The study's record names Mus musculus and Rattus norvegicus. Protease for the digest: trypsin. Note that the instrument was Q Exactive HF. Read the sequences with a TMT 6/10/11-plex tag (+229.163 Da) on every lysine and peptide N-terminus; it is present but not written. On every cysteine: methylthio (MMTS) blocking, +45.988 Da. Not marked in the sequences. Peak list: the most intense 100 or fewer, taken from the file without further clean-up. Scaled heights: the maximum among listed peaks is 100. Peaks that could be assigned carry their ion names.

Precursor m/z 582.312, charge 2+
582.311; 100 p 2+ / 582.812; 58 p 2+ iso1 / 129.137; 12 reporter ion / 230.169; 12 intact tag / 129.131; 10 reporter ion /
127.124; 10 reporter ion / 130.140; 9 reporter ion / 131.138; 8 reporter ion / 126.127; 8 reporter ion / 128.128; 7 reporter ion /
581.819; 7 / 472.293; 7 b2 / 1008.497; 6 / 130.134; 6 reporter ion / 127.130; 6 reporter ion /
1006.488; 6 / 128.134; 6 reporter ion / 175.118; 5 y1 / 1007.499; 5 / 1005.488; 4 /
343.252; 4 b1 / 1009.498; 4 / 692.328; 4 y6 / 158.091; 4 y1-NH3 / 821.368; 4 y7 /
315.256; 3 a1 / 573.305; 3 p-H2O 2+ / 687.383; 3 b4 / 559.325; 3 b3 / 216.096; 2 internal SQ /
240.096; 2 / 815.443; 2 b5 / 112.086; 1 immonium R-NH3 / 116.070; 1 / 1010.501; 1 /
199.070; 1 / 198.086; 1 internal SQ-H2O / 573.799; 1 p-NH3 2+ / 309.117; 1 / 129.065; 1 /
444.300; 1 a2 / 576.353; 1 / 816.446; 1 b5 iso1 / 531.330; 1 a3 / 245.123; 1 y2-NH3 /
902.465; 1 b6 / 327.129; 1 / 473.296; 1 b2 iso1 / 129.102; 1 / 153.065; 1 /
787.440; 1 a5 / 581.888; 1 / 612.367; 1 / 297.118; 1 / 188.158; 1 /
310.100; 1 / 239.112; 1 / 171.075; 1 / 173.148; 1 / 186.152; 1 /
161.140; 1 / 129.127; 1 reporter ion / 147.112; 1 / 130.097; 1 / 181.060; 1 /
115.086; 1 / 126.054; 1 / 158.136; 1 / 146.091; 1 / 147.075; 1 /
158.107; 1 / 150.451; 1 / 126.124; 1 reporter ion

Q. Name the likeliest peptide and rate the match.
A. LESQQSSR (confidence 99%)

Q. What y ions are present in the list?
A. y1, y6 and y7.

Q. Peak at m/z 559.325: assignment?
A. m/z 559.325 is due to b3, that is, the first 3 residues (LES), charge 1+.

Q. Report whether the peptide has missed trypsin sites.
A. None were missed.